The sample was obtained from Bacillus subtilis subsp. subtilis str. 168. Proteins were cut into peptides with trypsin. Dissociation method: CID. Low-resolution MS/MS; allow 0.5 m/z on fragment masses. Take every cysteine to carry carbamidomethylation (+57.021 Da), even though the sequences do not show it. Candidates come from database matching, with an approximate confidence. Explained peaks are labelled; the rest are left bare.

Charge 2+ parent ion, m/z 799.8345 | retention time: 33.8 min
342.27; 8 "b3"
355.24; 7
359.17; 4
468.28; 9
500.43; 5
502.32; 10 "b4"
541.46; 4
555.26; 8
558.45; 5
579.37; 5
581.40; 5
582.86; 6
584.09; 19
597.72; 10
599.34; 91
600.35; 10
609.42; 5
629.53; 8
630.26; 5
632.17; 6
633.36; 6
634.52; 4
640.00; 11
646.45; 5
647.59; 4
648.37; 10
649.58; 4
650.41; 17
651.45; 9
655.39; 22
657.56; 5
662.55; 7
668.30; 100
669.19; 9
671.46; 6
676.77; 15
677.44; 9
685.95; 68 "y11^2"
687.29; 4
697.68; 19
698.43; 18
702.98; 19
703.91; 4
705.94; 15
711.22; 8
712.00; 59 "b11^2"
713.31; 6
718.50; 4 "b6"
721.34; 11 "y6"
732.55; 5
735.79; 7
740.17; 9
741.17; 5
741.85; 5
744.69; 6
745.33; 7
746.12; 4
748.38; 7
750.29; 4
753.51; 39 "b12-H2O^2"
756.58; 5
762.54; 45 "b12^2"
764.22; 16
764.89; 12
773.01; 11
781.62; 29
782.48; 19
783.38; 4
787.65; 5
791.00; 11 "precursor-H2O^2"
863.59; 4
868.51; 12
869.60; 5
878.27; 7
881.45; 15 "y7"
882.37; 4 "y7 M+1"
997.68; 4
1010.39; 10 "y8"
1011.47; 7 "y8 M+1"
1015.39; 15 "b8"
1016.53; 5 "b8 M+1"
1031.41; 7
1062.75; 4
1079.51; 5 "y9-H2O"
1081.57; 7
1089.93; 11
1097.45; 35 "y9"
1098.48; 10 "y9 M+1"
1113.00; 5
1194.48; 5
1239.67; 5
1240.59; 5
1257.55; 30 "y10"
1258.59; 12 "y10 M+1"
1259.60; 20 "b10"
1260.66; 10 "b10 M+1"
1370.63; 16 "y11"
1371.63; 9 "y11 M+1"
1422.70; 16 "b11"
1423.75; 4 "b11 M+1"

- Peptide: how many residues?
  Residue count: 13.

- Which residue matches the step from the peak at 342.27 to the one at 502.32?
  A residue mass of 160.03, that of cysteine (C) with carbamidomethylation, matches the observed gap of 160.05.

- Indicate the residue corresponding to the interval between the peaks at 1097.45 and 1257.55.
  That is a gap of 160.10, so it matches cysteine (C) with carbamidomethylation (residue mass 160.03).

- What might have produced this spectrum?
  VEICSECHPFYTG
Estimated confidence: almost certain

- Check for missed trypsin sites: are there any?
  Missed cleavages: none.